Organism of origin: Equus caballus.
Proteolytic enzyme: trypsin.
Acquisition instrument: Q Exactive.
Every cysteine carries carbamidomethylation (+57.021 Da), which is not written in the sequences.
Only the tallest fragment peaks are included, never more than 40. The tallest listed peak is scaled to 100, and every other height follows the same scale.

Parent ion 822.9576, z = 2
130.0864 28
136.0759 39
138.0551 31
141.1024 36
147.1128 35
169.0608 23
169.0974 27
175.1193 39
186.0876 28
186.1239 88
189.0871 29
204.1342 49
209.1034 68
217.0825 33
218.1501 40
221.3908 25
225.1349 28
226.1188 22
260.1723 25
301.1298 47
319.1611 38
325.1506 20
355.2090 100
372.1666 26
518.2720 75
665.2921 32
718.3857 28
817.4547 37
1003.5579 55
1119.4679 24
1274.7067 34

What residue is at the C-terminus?
K (lysine).

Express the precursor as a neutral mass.
1643.901 Da; that is (m/z − 1.00728) times 2.

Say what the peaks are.
130.09 = y1-17; 136.08 = Imm-Y; 147.11 = y1; 169.10 = b2-17; 186.09 = int(GQ); 186.12 = b2; 209.10 = int(HA); 218.15 = y2; 225.13 = b3-18; 226.12 = b3-17; 301.13 = int(YH); 355.21 = y3; 372.17 = int(YHA); 518.27 = y4; 718.39 = y6; 817.45 = y7; 1003.56 = y9; 1274.71 = y12

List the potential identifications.
GKGQGTLSVVTVYHAK
Chance of being right: 99%

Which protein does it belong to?
Complement C3 (C3, Q2UVX4, Bos taurus), residues 1335 to 1350; it is shared, with other genes numbering 1.

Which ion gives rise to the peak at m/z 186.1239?
m/z 186.1239 is identified as b2, representing the first 2 residues (GK), charge 1+.